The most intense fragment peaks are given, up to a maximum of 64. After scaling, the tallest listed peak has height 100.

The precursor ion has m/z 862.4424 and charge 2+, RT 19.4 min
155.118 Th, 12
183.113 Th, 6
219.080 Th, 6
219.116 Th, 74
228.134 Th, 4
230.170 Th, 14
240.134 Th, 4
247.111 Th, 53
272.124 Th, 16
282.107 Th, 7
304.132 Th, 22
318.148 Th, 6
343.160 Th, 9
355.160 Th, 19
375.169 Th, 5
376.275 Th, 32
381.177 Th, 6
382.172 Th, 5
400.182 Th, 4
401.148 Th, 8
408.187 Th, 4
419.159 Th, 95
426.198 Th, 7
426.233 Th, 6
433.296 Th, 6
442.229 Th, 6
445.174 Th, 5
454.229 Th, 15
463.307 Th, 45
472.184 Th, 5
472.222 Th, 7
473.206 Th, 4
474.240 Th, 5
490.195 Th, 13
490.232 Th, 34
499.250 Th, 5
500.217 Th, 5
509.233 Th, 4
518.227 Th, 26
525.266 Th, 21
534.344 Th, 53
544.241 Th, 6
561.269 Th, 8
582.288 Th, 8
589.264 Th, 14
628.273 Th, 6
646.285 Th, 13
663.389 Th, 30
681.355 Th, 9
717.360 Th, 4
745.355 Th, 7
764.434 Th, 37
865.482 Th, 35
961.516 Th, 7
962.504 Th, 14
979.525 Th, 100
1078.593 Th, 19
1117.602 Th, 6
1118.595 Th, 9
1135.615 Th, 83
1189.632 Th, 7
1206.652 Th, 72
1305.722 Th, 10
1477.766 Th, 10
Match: M(+15.99)VGDVAGVNTTEASK(+229.16) [very strong]
Modifications: oxidation on M1 and a TMT 6/10/11-plex tag on K15 | Cleavages seen: 13 of 14 | Observed mass: 1722.870 Da
Identified fragments: 376.275 y_1+; 463.307 y_2+; 534.344 y_3+; 663.389 y_4+; 764.434 y_5+; 865.482 y_6+; 979.525 y_7+; 1078.593 y_8+; 1135.615 y_9+; 1206.652 y_10+; 1305.722 y_11+; 1477.766 y_13+; 247.111 b_2+; 304.132 b_3+; 419.159 b_4+; 518.227 b_5+; 589.264 b_6+; 646.285 b_7+; 745.355 b_8+; 961.516 y_7-H2O+; 962.504 y_7-NH3+; 1117.602 y_9-H2O+; 1118.595 y_9-NH3+; 1189.632 y_10-NH3+; 183.113 b_2-CH4SO+; 240.134 b_3-CH4SO+; 355.160 b_4-CH4SO+; 401.148 b_4-H2O+; 454.229 b_5-CH4SO+; 500.217 b_5-H2O+; 525.266 b_6-CH4SO+; 582.288 b_7-CH4SO+; 628.273 b_7-H2O+; 681.355 b_8-CH4SO+; 219.116 a_2+; 490.232 a_5+; 561.269 a_6+; 717.360 a_8+; 228.134 int(VAG); 272.124 int(VGD); 343.160 int(GDVA); 230.170 cleaved tag

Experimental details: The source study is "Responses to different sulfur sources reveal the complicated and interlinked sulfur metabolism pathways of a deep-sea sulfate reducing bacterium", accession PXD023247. The sample is from Oceanidesulfovibrio marinus. Recorded for this sample: run type: fraction series; strain: CS1; material: cells. Proteins were proteolysed with trypsin. Fragmentation by HCD; spectra measured on Q Exactive Plus.